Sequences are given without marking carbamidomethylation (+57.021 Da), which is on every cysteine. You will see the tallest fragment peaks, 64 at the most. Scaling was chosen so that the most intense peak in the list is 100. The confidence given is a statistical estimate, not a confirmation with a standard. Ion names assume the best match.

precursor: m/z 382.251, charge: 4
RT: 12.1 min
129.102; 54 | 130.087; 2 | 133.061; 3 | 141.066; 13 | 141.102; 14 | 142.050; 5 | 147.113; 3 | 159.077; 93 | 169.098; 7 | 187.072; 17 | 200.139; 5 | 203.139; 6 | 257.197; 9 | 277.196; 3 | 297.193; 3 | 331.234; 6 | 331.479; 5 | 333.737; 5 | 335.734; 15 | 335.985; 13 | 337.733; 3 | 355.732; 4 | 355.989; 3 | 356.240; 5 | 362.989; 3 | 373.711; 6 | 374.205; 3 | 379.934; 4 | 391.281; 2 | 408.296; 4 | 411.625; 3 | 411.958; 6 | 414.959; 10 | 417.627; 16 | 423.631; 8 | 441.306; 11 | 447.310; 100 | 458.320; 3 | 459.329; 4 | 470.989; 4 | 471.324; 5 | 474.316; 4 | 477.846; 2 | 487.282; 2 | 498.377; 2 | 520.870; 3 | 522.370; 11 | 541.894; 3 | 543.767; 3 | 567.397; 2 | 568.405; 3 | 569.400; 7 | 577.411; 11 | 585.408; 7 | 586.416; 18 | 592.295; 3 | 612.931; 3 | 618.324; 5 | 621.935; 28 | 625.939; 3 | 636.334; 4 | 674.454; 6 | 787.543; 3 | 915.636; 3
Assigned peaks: y2 (203.139), y3 (331.234), y4 (459.329), y6 (674.454), y6^2+ (337.733), y7 (787.543), y8 (915.636), y8^2+ (458.320), y9^2+ (522.370), y10^2+ (586.416), y10^3+ (391.281), y11^2+ (621.935), y11^3+ (414.959), y12^3+ (447.310), y12^4+ (335.734), y13^3+ (470.989), b2 (187.072), y10-H2O^2+ (577.411), y11-H2O^2+ (612.931), a2 (159.077), int. AP-CO (141.102), int. AP (169.098), int. AK (200.139), int. KK (257.197), int. PAK (297.193), int. KKKL (498.377), y12^4+ iso1 (335.985), y13^3+ iso1 (471.324)
Peptide: DAPAKKKLSKKKLA (prob. 99%)
Formula: C69H128N20O18 | Explained intensity: 65% | Source protein: Large ribosomal subunit protein uL22 (LOC113503318, A0A7E5WJV7) | Residues: 165-178 | Neutral mass: 1524.975 Da

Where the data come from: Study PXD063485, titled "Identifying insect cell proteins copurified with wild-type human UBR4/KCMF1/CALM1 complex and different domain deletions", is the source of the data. The origin of the sample is Trichoplusia ni. Sample conditions: strain: High Five cells; material: purified recombinant human UBR4/KCMF1/CALM1 complex with copurified insect proteins; extract: HisTrap affinity and size-exclusion purification. The peptides result from digestion with Asp-N. Acquisition details: instrument Orbitrap Exploris 480, fragmentation HCD.